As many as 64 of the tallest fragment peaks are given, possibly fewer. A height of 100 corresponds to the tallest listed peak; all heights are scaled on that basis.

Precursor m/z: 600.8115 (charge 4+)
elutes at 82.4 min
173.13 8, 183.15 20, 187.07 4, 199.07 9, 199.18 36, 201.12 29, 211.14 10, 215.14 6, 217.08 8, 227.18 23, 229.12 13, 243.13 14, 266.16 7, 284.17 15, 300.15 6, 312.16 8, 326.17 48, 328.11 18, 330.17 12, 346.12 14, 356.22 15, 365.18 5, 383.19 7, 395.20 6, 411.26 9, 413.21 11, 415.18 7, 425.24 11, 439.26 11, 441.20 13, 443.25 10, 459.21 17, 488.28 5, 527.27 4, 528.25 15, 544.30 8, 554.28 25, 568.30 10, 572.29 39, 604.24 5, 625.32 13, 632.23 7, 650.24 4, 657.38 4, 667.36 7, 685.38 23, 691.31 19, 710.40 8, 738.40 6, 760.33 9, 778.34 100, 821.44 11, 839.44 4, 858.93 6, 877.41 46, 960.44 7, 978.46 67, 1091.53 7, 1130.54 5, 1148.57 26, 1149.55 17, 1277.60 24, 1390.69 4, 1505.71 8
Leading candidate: LIESEIPLDIEGLTVSYDEHK
Reliability: 99%
Other candidates: none
PTMs: none
Cleavages seen: 17 of 20
Stretches of unproven order: P7-L8, H20-K21
Peaks accounted for: 173.13 -> int(TV-CO) | 183.15 -> int(IP-CO) | 187.07 -> int(EG) | 199.07 -> int(ES-H2O) | 199.18 -> a2 | 201.12 -> int(TV) | 211.14 -> int(IP) | 215.14 -> int(LT) | 217.08 -> int(ES) | 227.18 -> b2 | 229.12 -> int(LD) | 243.13 -> int(IE) | 266.16 -> y2-H2O | 284.17 -> y2 | 300.15 -> int(IEG) | 312.16 -> int(IES-H2O) | 326.17 -> int(PLD) | 328.11 -> int(ESE-H2O) | 330.17 -> int(IES) | 346.12 -> int(ESE) | 356.22 -> b3 | 395.20 -> y3-H2O | 413.21 -> y3 | 415.18 -> int(DIEG) | 425.24 -> b4-H2O | 439.26 -> int(IPLD) | 443.25 -> b4 | 459.21 -> int(IESE) | 528.25 -> y4 | 544.30 -> a5 | 554.28 -> b5-H2O | 568.30 -> int(PLDIE) | 572.29 -> b5 | 625.32 -> int(PLDIEG) | 657.38 -> a6 | 667.36 -> b6-H2O | 685.38 -> b6 | 691.31 -> y5 | 760.33 -> y6-H2O | 778.34 -> y6 | 877.41 -> y7 | 960.44 -> y8-H2O | 978.46 -> y8 | 1091.53 -> y9 | 1130.54 -> y10-H2O | 1148.57 -> y10 | 1277.60 -> y11 | 1390.69 -> y12 | 1505.71 -> y13

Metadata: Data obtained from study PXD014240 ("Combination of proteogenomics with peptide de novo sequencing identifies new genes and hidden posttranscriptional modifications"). Organism: Sordaria macrospora. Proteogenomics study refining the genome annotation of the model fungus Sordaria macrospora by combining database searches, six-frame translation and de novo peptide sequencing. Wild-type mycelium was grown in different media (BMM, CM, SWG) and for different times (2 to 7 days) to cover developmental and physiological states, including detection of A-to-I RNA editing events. The sample: strain: R19027 (wild type); genotype: wild type; genome: PRJNA391581; material: mycelium; time: 7 days; medium: BMM liquid medium; method: trypsin digestion, pH 8. Enzymatic digestion was performed using trypsin.